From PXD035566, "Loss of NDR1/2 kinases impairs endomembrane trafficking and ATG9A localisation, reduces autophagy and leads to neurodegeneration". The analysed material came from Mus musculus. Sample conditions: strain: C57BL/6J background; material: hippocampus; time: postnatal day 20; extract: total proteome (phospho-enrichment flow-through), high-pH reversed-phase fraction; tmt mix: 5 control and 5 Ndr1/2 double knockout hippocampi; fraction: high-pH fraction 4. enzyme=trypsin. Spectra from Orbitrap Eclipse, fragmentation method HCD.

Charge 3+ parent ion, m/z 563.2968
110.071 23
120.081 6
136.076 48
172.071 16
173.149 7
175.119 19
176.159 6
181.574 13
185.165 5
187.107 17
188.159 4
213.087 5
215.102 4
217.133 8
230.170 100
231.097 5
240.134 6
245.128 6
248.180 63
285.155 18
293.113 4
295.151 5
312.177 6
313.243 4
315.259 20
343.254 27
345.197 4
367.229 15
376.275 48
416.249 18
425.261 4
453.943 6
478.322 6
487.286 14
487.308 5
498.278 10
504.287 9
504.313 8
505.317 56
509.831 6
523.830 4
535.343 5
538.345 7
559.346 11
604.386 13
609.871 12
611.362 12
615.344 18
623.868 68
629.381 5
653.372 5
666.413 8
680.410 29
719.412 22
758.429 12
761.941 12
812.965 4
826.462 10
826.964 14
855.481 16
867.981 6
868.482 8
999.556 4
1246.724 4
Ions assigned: 175.119 y1 +R | 312.177 y2 +H | 425.261 y3 +L | 538.345 y4 +L | 653.372 y5 +D | 416.249 b1 +(tmt)-W | 487.286 b2 +A | 615.344 b3 +Q | 295.151 y2-NH3 | 110.071 H immonium | 136.076 Y immonium | 230.170 intact tag
Top candidate: (tmt)-WAQYEQDLLHR [almost certain]
Molecular formula: C74[13C]4H115N20[15N]O21; Monoisotopic mass: 1686.8681 Da; Intensity explained: 28%; Bond coverage: 8 of 10; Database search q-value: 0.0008; Protein's organism: Mus musculus; Residues whose order the peaks leave open: Y4-Q6